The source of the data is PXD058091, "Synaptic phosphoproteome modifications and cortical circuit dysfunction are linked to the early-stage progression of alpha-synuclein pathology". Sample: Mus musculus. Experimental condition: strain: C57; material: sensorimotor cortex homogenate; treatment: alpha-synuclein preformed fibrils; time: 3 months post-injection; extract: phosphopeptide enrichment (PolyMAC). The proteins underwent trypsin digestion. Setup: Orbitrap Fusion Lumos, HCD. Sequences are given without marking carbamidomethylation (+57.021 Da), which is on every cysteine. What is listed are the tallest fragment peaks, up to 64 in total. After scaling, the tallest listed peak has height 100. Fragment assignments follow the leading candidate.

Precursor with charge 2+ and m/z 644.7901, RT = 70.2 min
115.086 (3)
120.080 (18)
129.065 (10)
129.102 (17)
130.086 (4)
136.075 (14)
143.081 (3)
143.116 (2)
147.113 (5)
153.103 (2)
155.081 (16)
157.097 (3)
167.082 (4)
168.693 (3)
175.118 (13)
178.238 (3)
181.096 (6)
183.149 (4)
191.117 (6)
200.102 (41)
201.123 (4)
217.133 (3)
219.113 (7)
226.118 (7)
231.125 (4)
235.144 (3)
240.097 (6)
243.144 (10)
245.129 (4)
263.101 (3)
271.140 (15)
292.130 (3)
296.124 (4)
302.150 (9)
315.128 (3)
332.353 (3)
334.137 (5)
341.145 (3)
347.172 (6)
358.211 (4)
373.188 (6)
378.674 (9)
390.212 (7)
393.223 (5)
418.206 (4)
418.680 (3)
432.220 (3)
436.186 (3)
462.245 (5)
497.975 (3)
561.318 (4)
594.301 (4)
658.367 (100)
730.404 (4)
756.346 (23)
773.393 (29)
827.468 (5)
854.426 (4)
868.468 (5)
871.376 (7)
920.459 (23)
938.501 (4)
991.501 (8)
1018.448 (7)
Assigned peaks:
* 658.37 = y6-H3PO4
* 200.10 = b3
* 773.39 = y7-H3PO4
* 756.35 = y6
* 920.46 = y8-H3PO4
* 120.08 = imm(F)
* 271.14 = b4
* 175.12 = y1
* 129.07 = b2
* 243.14 = a4
* 378.67 = y6 2+
* 991.50 = y9-H3PO4
* 871.38 = y7
* 390.21 = a5
* 219.11 = int. AF
* 191.12 = int. AF-CO
* 347.17 = int. GAAF
* 334.14 = int. AFD
* 462.25 = y4-H3PO4
* 393.22 = y3
* 561.32 = y5-H3PO4
* 418.21 = b5
* 115.09 = int. AA-CO
* 143.08 = int. AA
* 263.10 = int. FD
* 436.19 = y7 2+
Potential peptides:
1. AGAAFDPVS(ph)FAR (firm, 99%)
Formula: C55H82N15O19P
Precursor error: +0.6 ppm
Matched intensity: 66%
Bonds covered: 7 of 11
From protein: Synaptogyrin-3 (Syngr3, Q8R191)